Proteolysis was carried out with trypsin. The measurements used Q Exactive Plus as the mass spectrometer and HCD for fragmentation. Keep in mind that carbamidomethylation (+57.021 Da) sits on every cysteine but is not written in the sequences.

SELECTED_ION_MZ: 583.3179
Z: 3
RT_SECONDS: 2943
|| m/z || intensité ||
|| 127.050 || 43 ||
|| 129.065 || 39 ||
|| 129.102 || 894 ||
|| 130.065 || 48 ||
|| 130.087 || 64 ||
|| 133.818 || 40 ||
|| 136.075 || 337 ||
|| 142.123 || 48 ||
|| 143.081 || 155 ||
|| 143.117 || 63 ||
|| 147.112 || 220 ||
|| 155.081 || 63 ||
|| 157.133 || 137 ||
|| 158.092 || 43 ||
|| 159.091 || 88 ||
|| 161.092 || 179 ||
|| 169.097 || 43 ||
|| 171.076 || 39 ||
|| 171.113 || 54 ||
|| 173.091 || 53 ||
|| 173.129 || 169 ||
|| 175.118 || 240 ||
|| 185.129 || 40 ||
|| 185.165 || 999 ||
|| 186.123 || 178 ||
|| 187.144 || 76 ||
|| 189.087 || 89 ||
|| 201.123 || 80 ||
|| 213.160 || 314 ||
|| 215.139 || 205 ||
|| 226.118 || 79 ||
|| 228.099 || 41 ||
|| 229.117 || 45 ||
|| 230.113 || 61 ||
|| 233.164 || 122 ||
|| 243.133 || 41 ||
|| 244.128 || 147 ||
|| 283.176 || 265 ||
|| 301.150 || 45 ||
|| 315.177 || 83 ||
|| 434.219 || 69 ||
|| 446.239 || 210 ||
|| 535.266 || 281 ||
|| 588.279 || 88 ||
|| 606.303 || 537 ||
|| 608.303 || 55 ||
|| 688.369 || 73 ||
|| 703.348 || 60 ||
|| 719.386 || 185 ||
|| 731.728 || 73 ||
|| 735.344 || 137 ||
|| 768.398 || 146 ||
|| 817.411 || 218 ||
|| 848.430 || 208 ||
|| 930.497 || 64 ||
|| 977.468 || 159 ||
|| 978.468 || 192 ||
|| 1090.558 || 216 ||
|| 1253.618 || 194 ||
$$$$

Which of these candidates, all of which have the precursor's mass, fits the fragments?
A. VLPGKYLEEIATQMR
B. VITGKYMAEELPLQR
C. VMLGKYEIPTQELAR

Selected: A, VLPGKYLEEIATQMR. Count the b and y ions that match: 11 for A, 3 for B and 1 for C.

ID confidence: 0.99
Interpreted peaks: 136.075 imm Y; 155.081 internal PG; 157.133 internal IA-CO; 158.092 y1-NH3; 173.091 internal AT; 175.118 y1; 185.129 internal IA; 185.165 a2; 186.123 internal GK; 213.160 b2; 215.139 internal LE-CO; 230.113 internal TQ; 243.133 internal LE; 283.176 internal PGK; 301.150 internal ATQ; 434.219 y3; 446.239 internal PGKY; 535.266 y4; 606.303 y5; 688.369 internal PGKYLE; 719.386 y6; 768.398 y13²⁺; 848.430 y7; 977.468 y8; 978.468 y8 isotope; 1090.558 y9; 1253.618 y10